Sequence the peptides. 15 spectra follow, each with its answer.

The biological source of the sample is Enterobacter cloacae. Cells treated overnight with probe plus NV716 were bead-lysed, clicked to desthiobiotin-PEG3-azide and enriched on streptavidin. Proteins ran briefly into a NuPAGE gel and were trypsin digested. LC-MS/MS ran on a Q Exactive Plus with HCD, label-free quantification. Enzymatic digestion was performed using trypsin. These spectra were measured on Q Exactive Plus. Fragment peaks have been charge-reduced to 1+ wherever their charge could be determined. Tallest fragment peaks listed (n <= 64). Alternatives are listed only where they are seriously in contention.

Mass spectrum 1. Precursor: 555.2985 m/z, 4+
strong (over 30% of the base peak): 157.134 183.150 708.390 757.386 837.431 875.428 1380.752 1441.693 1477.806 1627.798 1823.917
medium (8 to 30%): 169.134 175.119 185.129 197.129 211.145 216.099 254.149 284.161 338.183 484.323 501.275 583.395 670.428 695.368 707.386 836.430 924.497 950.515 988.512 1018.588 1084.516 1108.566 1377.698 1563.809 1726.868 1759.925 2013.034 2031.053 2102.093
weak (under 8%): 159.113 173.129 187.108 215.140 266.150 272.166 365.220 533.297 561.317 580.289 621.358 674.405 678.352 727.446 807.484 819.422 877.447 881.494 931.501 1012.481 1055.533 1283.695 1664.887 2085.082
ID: ALPLPVSVPSHC(cam)ALM(ox)KPAADK
ID confidence: 90%
Peak assignments:
m/z 157.134: a2
m/z 185.129: b2
m/z 266.150: PVS-H2O internal
m/z 284.161: PVS internal
m/z 1377.698: y13-CH4SO
m/z 1441.693: y13
m/z 1563.809: y15-CH4SO
m/z 1627.798: y15
m/z 1726.868: y16
m/z 1759.925: y17-CH4SO
m/z 1823.917: y17

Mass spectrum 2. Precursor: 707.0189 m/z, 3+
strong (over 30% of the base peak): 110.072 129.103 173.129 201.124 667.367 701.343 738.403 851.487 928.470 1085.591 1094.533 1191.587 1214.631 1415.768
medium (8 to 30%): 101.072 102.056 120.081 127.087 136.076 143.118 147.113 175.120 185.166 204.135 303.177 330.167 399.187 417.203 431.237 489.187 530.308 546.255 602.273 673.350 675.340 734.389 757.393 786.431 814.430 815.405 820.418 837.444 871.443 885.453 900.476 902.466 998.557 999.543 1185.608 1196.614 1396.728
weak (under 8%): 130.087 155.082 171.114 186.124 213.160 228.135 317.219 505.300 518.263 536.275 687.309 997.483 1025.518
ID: GRC(cam)DLVIGGPPC(cam)QGFSTLGK
ID confidence: 99%
Peak assignments:
m/z 101.072: imm Q
m/z 120.081: imm F
m/z 129.103: y1-H2O
m/z 130.087: y1-NH3
m/z 147.113: y1
m/z 186.124: y2-H2O
m/z 201.124: y4-NH3²⁺
m/z 204.135: y2
m/z 228.135: IGG internal
m/z 317.219: y3
m/z 489.187: b4
m/z 505.300: y5
m/z 602.273: b5
m/z 673.350: a6
m/z 701.343: b6
m/z 786.431: a7
m/z 814.430: b7
m/z 820.418: y8-NH3
m/z 837.444: y8
m/z 871.443: b8
m/z 900.476: a9
m/z 928.470: b9
m/z 997.483: y9
m/z 1025.518: b10
m/z 1094.533: y10
m/z 1191.587: y11

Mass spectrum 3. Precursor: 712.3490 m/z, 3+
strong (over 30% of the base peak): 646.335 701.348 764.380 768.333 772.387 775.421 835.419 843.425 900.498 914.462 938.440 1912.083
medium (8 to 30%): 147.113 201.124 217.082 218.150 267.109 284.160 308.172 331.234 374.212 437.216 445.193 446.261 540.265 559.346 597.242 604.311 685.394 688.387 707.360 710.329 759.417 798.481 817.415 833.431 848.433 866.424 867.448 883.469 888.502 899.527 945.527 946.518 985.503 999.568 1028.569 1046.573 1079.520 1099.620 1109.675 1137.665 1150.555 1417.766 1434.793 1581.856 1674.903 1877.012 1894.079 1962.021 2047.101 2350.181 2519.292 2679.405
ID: LIM(ox)IFDSADGAAAAAPAQEEK
ID confidence: 90%
Peak assignments:
m/z 147.113: y1
m/z 374.212: b3
m/z 685.394: b6-CH4SO
m/z 701.348: y6
m/z 772.387: y7
m/z 843.425: y8
m/z 914.462: y9
m/z 985.503: y10
m/z 1079.520: b10
m/z 1150.555: b11

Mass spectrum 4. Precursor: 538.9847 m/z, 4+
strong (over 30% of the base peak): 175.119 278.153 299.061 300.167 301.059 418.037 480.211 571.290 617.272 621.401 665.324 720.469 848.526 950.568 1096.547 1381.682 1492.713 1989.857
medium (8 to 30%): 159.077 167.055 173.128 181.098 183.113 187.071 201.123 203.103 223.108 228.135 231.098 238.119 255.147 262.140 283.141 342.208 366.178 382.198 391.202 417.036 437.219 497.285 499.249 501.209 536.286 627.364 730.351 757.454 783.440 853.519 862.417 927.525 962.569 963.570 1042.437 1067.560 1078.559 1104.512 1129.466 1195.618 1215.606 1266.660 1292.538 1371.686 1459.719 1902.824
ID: YSDGDRHAFDQMLHSMDK
ID confidence: 90%
Peak assignments:
m/z 223.108: a2
m/z 262.140: y2
m/z 480.211: y4
m/z 617.272: y5
m/z 730.351: y6
m/z 1292.538: b11
m/z 1902.824: y16
m/z 1989.857: y17

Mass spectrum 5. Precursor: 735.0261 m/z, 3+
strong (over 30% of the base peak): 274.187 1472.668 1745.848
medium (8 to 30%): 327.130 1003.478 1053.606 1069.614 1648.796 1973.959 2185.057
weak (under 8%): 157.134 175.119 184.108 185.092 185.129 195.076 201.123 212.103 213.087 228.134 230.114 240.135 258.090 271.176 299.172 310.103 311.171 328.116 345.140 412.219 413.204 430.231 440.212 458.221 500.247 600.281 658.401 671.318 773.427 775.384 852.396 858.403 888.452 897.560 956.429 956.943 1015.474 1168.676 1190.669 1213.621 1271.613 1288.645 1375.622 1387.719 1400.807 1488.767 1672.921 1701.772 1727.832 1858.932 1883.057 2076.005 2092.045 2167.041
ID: QTDIPC(cam)TVTALDDDRIDVR
ID confidence: 99%
Peak assignments:
m/z 157.134: AL-CO internal
m/z 175.119: y1
m/z 185.129: AL internal
m/z 201.123: TV internal
m/z 212.103: b2-H2O
m/z 213.087: b2-NH3
m/z 230.114: b2
m/z 258.090: PC(cam) internal
m/z 274.187: y2
m/z 327.130: b3-H2O
m/z 328.116: b3-NH3
m/z 345.140: b3
m/z 430.231: a4
m/z 440.212: b4-H2O
m/z 458.221: b4
m/z 500.247: DDRI internal
m/z 658.401: y5
m/z 773.427: y6
m/z 888.452: y7
m/z 1003.478: y8
m/z 1271.613: y11-NH3
m/z 1288.645: y11
m/z 1387.719: y12
m/z 1488.767: y13
m/z 1648.796: y14
m/z 1701.772: b15
m/z 1727.832: y15-H2O
m/z 1745.848: y15
m/z 1858.932: y16
m/z 1973.959: y17

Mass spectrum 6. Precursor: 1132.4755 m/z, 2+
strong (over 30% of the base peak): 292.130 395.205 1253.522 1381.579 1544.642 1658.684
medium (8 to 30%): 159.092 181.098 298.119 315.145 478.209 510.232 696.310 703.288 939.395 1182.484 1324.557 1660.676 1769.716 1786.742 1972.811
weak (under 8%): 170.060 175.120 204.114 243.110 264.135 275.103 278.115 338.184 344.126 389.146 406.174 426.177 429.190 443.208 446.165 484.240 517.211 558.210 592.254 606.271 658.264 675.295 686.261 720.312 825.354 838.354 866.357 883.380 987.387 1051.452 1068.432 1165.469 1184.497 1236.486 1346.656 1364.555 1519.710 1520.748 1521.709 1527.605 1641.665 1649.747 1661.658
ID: YQWQNYGAANENEWDGYR
ID confidence: 99%
Peak assignments:
m/z 159.092: imm W
m/z 175.120: y1
m/z 243.110: QN internal
m/z 264.135: a2
m/z 275.103: b2-NH3
m/z 278.115: NY internal
m/z 292.130: b2
m/z 315.145: QW internal
m/z 338.184: y2
m/z 395.205: y3
m/z 406.174: QNY internal
m/z 429.190: WQN internal
m/z 443.208: QWQ internal
m/z 478.209: b3
m/z 510.232: y4
m/z 592.254: WQNY internal
m/z 606.271: b4
m/z 696.310: y5
m/z 703.288: b5-NH3
m/z 720.312: b5
m/z 825.354: y6
m/z 866.357: b6-NH3
m/z 883.380: b6
m/z 939.395: y7
m/z 1068.432: y8
m/z 1182.484: y9
m/z 1236.486: y10-NH3
m/z 1253.522: y10
m/z 1324.557: y11
m/z 1364.555: y12-NH3
m/z 1381.579: y12
m/z 1527.605: y13-NH3
m/z 1544.642: y13
m/z 1641.665: y14-NH3
m/z 1658.684: y14
m/z 1769.716: y15-NH3
m/z 1786.742: y15
m/z 1972.811: y16

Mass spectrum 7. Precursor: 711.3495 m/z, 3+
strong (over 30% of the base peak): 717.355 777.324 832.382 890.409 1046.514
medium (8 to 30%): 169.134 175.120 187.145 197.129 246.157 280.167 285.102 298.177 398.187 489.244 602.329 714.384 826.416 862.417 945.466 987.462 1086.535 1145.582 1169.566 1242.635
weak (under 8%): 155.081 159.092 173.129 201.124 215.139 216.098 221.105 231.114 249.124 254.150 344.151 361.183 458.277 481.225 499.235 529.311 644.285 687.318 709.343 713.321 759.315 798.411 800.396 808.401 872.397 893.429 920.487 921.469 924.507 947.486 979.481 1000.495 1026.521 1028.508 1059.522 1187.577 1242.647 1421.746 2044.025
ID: M(ox)HITYDLPVTIDDIQDAR
ID confidence: 99%
Peak assignments:
m/z 169.134: PV-CO internal
m/z 173.129: VT-CO internal
m/z 175.120: y1
m/z 187.145: IT-CO internal
m/z 197.129: PV internal
m/z 201.124: VT internal
m/z 215.139: IT internal
m/z 221.105: b2-CH4SO
m/z 246.157: y2
m/z 280.167: PVT-H2O internal
m/z 285.102: b2
m/z 298.177: PVT internal
m/z 361.183: y3
m/z 398.187: b3
m/z 481.225: b4-H2O
m/z 489.244: y4
m/z 499.235: b4
m/z 602.329: y5
m/z 644.285: b5-H2O
m/z 717.355: y6
m/z 759.315: b6-H2O
m/z 777.324: b6
m/z 808.401: y14-H2O²⁺
m/z 826.416: b7-CH4SO
m/z 832.382: y7
m/z 862.417: a7
m/z 872.397: b7-H2O
m/z 890.409: b7
m/z 945.466: y8
m/z 987.462: b8
m/z 1028.508: y9-H2O
m/z 1046.514: y9
m/z 1086.535: b9
m/z 1145.582: y10
m/z 1169.566: b10-H2O
m/z 1187.577: b10
m/z 1242.635: y11

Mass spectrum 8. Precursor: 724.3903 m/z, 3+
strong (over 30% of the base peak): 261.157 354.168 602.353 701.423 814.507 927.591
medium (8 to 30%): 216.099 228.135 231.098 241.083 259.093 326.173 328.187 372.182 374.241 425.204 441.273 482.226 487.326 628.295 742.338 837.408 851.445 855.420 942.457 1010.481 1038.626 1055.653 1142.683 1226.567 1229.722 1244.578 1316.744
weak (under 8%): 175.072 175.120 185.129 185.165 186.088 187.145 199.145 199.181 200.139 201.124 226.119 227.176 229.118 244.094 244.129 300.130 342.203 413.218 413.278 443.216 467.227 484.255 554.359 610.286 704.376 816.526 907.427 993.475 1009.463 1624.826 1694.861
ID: EELAGQNLSSSQILVDILNK
ID confidence: 99%
Peak assignments:
m/z 175.072: SS internal
m/z 185.129: LA internal
m/z 186.088: GQ internal
m/z 199.181: IL-CO internal
m/z 200.139: NL-CO internal
m/z 201.124: LS internal
m/z 216.099: SQ internal
m/z 227.176: IL internal
m/z 228.135: NL internal
m/z 229.118: DI internal
m/z 231.098: a2
m/z 241.083: b2-H2O
m/z 244.129: y2-NH3
m/z 259.093: b2
m/z 261.157: y2
m/z 300.130: GQN internal
m/z 328.187: LVD internal
m/z 342.203: DIL internal
m/z 354.168: b3-H2O
m/z 372.182: b3
m/z 374.241: y3
m/z 413.218: GQNL internal
m/z 425.204: b4-H2O
m/z 441.273: ILVD internal
m/z 443.216: b4
m/z 482.226: b5-H2O
m/z 487.326: y4
m/z 602.353: y5
m/z 610.286: b6-H2O
m/z 628.295: b6
m/z 701.423: y6
m/z 742.338: b7
m/z 814.507: y7
m/z 837.408: b8-H2O
m/z 855.420: b8
m/z 927.591: y8
m/z 942.457: b9
m/z 1038.626: y9-NH3
m/z 1055.653: y9
m/z 1142.683: y10
m/z 1226.567: b12-H2O
m/z 1229.722: y11
m/z 1244.578: b12
m/z 1316.744: y12

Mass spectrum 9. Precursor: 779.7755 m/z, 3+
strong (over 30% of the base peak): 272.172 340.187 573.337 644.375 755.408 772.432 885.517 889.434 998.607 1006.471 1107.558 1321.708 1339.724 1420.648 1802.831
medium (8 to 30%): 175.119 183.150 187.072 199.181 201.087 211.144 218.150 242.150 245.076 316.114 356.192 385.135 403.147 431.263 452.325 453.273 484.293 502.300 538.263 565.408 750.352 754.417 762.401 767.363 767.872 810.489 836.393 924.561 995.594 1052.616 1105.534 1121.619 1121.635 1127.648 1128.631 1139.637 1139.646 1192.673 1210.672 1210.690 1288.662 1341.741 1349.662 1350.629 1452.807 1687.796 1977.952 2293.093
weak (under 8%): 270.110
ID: KPLIISGTNAGSAEIIQAAANVAK
ID confidence: 99%
Peak assignments:
m/z 183.150: PL-CO internal
m/z 201.087: AE internal
m/z 211.144: PL internal
m/z 218.150: y2
m/z 242.150: IQ internal
m/z 356.192: AANV internal
m/z 431.263: y4
m/z 452.325: b4
m/z 502.300: y5
m/z 565.408: b5
m/z 573.337: y6
m/z 644.375: y7
m/z 755.408: y8-NH3
m/z 772.432: y8
m/z 885.517: y9
m/z 924.561: b9
m/z 995.594: b10
m/z 998.607: y10
m/z 1052.616: b11
m/z 1121.635: b12-H2O
m/z 1127.648: y11
m/z 1139.646: b12
m/z 1192.673: b13-H2O
m/z 1210.672: b13
m/z 1321.708: b14-H2O
m/z 1339.724: b14
m/z 1452.807: b15

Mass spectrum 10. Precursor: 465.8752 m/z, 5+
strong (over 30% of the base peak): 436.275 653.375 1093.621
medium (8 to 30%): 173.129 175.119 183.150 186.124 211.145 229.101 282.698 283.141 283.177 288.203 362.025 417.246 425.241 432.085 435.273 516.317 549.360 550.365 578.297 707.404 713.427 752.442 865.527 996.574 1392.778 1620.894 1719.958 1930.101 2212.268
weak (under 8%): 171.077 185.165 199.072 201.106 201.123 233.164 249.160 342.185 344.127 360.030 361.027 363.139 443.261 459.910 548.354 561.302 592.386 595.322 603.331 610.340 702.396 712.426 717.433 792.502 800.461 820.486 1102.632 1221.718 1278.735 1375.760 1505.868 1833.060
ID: LPGKPLVDINGKPMIVHVLER
ID confidence: 99%
Peak assignments:
m/z 175.119: y1
m/z 183.150: a2
m/z 186.124: GK internal
m/z 201.106: PM-CO internal
m/z 211.145: b2
m/z 229.101: PM internal
m/z 283.177: PGK internal
m/z 342.185: PMI internal
m/z 417.246: y3
m/z 425.241: PLVD internal
m/z 443.261: y20⁵⁺
m/z 516.317: y4
m/z 592.386: PGKPLV internal
m/z 653.375: y5
m/z 752.442: y6
m/z 792.502: a8
m/z 820.486: b8
m/z 865.527: y7
m/z 996.574: y8
m/z 1093.621: y9
m/z 1221.718: y10
m/z 1278.735: y11
m/z 1375.760: y12-NH3
m/z 1392.778: y12
m/z 1505.868: y13
m/z 1620.894: y14
m/z 1719.958: y15
m/z 1833.060: y16
m/z 1930.101: y17
m/z 2212.268: y20

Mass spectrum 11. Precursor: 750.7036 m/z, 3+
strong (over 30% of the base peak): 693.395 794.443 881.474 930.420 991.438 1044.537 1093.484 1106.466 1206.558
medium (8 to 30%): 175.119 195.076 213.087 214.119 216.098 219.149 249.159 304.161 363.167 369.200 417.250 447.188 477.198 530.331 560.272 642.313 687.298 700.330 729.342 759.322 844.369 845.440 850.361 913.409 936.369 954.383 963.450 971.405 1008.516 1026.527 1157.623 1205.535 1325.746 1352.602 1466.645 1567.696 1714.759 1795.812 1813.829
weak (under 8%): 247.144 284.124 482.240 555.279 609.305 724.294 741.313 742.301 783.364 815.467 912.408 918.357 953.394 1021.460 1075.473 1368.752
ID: KDPPFDTEYIYSTYILER
ID confidence: 99%
Peak assignments:
m/z 175.119: y1
m/z 213.087: DP internal
m/z 304.161: y2
m/z 417.250: y3
m/z 530.331: y4
m/z 687.298: PPFDTE internal
m/z 693.395: y5
m/z 700.330: b6
m/z 783.364: b7-H2O
m/z 794.443: y6
m/z 881.474: y7
m/z 912.408: b8-H2O
m/z 930.420: b8
m/z 1026.527: y8-H2O
m/z 1044.537: y8
m/z 1075.473: b9-H2O
m/z 1093.484: b9
m/z 1157.623: y9
m/z 1206.558: b10
m/z 1352.602: b11-NH3

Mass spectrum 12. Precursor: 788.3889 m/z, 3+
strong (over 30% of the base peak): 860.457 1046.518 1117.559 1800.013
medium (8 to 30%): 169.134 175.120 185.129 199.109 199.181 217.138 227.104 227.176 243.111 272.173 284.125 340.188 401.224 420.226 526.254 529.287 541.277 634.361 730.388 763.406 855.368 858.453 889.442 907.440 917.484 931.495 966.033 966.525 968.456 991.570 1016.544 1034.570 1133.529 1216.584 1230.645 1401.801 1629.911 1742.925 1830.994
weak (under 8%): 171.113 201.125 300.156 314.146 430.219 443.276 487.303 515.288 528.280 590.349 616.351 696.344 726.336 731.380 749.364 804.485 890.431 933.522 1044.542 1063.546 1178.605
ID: LINC(cam)TFSAPELADAPETLSWK
ID confidence: 99%
Peak assignments:
m/z 199.181: a2
m/z 227.176: b2
m/z 284.125: DAP internal
m/z 300.156: LAD internal
m/z 340.188: PEL internal
m/z 420.226: y3
m/z 526.254: PELAD internal
m/z 616.351: y5-H2O
m/z 634.361: y5
m/z 749.364: b6
m/z 763.406: y6
m/z 860.457: y7
m/z 907.440: b8
m/z 931.495: y8
m/z 1046.518: y9
m/z 1117.559: y10
m/z 1133.529: b10
m/z 1230.645: y11

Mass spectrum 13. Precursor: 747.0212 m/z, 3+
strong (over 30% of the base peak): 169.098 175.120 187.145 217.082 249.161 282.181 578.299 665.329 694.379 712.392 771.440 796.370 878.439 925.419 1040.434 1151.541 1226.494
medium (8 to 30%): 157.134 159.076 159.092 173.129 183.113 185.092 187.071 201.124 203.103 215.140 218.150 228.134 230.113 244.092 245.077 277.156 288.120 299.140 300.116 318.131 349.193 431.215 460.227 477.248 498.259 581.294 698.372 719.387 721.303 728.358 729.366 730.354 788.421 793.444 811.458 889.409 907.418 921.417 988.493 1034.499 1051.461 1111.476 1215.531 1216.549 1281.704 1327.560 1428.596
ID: LTDTPAIVTTDADEMSTQMAK
ID confidence: 99%
Peak assignments:
m/z 159.076: DA-CO internal
m/z 169.098: PA internal
m/z 185.092: TT-H2O internal
m/z 187.071: DA internal
m/z 187.145: a2
m/z 201.124: y2-NH3
m/z 203.103: TT internal
m/z 215.140: b2
m/z 217.082: TD internal
m/z 218.150: y2
m/z 230.113: TQ internal
m/z 245.077: DE internal
m/z 282.181: PAI internal
m/z 288.120: TDA internal
m/z 318.131: TDT internal
m/z 349.193: y3
m/z 431.215: b4
m/z 460.227: y4-NH3
m/z 477.248: y4
m/z 578.299: y5
m/z 581.294: b6-H2O
m/z 665.329: y6
m/z 694.379: b7-H2O
m/z 712.392: b7
m/z 793.444: b8-H2O
m/z 796.370: y7
m/z 811.458: b8
m/z 907.418: y8-H2O
m/z 925.419: y8
m/z 1040.434: y9
m/z 1111.476: y10
m/z 1226.494: y11
m/z 1327.560: y12
m/z 1428.596: y13

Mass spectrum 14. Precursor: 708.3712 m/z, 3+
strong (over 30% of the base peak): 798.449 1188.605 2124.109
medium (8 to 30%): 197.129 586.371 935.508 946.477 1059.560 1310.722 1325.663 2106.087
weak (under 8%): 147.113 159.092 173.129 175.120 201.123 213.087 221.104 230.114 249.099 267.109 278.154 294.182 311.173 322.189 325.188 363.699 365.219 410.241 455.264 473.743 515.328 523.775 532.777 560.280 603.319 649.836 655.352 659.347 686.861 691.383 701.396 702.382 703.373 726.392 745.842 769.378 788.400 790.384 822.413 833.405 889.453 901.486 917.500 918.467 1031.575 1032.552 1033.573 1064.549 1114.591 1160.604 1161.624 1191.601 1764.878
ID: REIQQAYGIEHPDAGVALR
ID confidence: 99%
Peak assignments:
m/z 175.120: y1
m/z 213.087: PD internal
m/z 249.099: EH-H2O internal
m/z 267.109: EH internal
m/z 363.699: b6²⁺
m/z 473.743: b8²⁺
m/z 515.328: y5
m/z 523.775: y10-H2O²⁺
m/z 532.777: y10²⁺
m/z 586.371: y6
m/z 655.352: b5
m/z 701.396: y7
m/z 726.392: b6
m/z 769.378: b13²⁺
m/z 798.449: y8
m/z 833.405: b15²⁺
m/z 889.453: b7
m/z 917.500: y9-H2O
m/z 918.467: b17²⁺
m/z 935.508: y9
m/z 946.477: b8
m/z 1059.560: b9
m/z 1064.549: y10
m/z 1160.604: y11-NH3
m/z 1188.605: b10
m/z 1325.663: b11
m/z 1764.878: b16

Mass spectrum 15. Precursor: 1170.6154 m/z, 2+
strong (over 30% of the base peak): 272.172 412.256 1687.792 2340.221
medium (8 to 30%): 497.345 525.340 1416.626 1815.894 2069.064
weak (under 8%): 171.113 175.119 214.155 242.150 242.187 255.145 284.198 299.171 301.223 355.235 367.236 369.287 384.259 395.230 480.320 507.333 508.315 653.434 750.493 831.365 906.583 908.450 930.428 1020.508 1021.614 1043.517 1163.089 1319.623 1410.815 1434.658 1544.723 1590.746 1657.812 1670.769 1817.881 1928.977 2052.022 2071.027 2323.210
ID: LGLQIKPGVDFEIVNNESDPR
ID confidence: 99%
Peak assignments:
m/z 171.113: b2
m/z 175.119: y1
m/z 214.155: LQ-CO internal
m/z 242.150: LQ internal
m/z 242.187: IK internal
m/z 255.145: y2-NH3
m/z 272.172: y2
m/z 284.198: b3
m/z 299.171: GLQ internal
m/z 355.235: LQI internal
m/z 384.259: a4
m/z 395.230: b4-NH3
m/z 412.256: b4
m/z 497.345: a5
m/z 507.333: b5-H2O
m/z 508.315: b5-NH3
m/z 525.340: b5
m/z 653.434: b6
m/z 750.493: b7
m/z 831.365: y7
m/z 906.583: b9
m/z 908.450: y16²⁺
m/z 930.428: y8
m/z 1020.508: y18-NH3²⁺
m/z 1021.614: b10
m/z 1043.517: y9
m/z 1319.623: y11
m/z 1410.815: b13
m/z 1416.626: y12-H2O
m/z 1434.658: y12
m/z 1590.746: y14
m/z 1670.769: y15-NH3
m/z 1687.792: y15
m/z 1815.894: y16
m/z 1928.977: y17
m/z 2052.022: b19-NH3
m/z 2069.064: b19
m/z 2340.221: parent